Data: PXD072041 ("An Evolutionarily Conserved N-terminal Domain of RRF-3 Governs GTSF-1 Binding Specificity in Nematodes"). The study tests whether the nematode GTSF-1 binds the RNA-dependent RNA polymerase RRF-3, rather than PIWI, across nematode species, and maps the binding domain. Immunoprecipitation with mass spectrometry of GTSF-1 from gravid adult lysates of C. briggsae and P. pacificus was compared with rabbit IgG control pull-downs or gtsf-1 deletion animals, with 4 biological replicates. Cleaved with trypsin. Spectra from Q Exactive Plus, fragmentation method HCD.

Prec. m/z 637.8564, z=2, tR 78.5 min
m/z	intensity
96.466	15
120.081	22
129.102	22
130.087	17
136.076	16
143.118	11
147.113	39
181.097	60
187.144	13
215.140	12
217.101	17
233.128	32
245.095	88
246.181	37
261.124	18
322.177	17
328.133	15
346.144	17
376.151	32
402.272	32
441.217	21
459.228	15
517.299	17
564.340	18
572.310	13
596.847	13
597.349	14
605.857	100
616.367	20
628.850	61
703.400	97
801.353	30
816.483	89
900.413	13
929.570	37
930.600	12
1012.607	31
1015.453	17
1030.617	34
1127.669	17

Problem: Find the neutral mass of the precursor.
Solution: 1273.698 Da, which is the difference m/z − 1.00728 multiplied by 2.

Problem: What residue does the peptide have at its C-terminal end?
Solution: That is lysine (K).

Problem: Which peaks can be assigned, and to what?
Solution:
605.857  precursor-CH4SO++
703.400  y7
816.483  y8
245.095  b2
628.850  precursor-H2O++
181.097  b2-CH4SO
147.113  y1
246.181  y2
929.570  y9
1030.617  y10
402.272  y4
1012.607  y10-H2O
129.102  y1-H2O
441.217  b4-H2O
616.367  y6
564.340  y11++
217.101  a2
1127.669  y11
130.087  y1-NH3
346.144  b3
517.299  y5
459.228  b4
328.133  b3-H2O
572.310  b5
187.144  TL-CO internal
215.140  TL internal

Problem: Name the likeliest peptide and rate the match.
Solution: M(+15.99)PTLLSVDGVVK
Probability: 99%